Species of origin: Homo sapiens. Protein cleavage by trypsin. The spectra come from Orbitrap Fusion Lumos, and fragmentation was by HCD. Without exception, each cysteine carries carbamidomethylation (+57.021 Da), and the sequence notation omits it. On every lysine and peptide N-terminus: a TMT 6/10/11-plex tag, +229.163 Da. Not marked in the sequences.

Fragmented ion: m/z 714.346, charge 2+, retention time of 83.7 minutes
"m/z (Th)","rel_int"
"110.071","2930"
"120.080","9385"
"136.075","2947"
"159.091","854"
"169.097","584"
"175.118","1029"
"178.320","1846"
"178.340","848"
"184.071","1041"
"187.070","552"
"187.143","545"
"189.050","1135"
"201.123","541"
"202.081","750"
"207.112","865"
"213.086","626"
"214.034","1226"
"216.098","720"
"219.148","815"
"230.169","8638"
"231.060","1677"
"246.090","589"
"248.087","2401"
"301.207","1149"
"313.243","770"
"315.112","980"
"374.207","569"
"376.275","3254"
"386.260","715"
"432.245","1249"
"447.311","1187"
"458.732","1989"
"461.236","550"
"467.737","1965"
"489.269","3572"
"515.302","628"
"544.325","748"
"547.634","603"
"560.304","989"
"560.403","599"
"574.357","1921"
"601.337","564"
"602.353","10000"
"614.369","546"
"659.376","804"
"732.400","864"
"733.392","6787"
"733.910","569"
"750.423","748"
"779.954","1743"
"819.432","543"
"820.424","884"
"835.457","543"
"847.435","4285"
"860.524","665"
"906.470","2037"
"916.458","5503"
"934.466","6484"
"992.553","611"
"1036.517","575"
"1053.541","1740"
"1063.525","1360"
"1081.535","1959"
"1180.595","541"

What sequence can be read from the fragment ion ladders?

At charge 2+, a precursor m/z of 714.346 gives a neutral mass of 1426.677 Da.

b series (read from the N-terminus; start 1.007, a proton):
b1 301.207: +300.200 = A with the terminal +229.16
b2 432.245: +131.038 = M
b3 489.269: +57.024 = G
b4 602.353: +113.084 = L/I
b5 733.392: +131.039 = M
b6 847.435: +114.043 = N
b7 934.466: +87.031 = S
b8 1081.535: +147.069 = F
b9 1180.595: +99.060 = V
Last b -> MH+ - H2O (whole peptide): 229.08 = a gap, perhaps D + N

So far the sequence reads AMGLMNSFV[229.08], with masses in place of the unread parts. Read L as L or I.

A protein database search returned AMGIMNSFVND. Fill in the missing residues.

229.08 Da is ND, whose residues add up to 229.070.
Its calculated mass is 1426.679 Da, and the precursor gives 1426.677.

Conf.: firm
Fragment annotation:
imm F: 120.08
internal NS-H2O: 184.07
internal NS: 202.08
whole tag: 230.17
y2-NH3+: 231.06
internal MN: 246.09
y2+: 248.09
b1+: 301.21
b2+: 432.25
b3+: 489.27
a4+: 574.36
b4+: 602.35
b5+: 733.39
b6+: 847.44
a7+: 906.47
b7-H2O+: 916.46
b7+: 934.47
a8+: 1053.54
b8-H2O+: 1063.53
b8+: 1081.54
b9+: 1180.60